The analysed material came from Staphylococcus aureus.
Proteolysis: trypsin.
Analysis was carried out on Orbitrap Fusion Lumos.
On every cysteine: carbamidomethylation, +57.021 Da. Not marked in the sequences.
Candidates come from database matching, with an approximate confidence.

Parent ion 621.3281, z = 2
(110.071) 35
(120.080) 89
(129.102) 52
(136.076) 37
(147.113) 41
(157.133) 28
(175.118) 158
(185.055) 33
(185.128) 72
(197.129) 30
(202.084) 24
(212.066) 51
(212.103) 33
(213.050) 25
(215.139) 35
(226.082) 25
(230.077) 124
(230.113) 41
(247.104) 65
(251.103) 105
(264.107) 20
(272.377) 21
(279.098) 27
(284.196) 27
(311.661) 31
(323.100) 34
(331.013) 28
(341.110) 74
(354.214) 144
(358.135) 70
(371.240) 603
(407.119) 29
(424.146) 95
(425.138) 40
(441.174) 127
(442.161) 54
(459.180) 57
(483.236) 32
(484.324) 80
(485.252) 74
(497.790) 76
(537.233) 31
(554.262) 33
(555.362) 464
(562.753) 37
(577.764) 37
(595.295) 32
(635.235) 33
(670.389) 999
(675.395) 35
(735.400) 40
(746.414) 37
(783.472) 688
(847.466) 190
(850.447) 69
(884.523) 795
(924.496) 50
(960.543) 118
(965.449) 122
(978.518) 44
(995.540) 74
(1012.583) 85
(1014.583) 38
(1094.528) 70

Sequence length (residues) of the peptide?
11 amino acid residues.

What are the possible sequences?
DNQTIDAIPVR
Certainty: confident

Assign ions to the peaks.
670.389 is y6, 884.523 is y8, 783.472 is y7, 371.240 is y3, 555.362 is y5, 175.118 is y1, 354.214 is y3-NH3, 441.174 is b4-H2O, 230.077 is b2, 1012.583 is y9, 484.324 is y4, 497.790 is y9-H2O^2, 995.540 is y9-NH3, 341.110 is b3-NH3, 185.128 is internal AI, 358.135 is b3, 459.180 is b4, 442.161 is b4-NH3, 212.066 is b2-H2O, 230.113 is internal QT, 215.139 is internal TI, 554.262 is b5-H2O, 212.103 is internal QT-H2O, 197.129 is internal PV, 157.133 is internal AI-CO, 213.050 is b2-NH3, 202.084 is a2

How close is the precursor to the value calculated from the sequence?
theoretical_mz=621.3279; error=+0.4 ppm.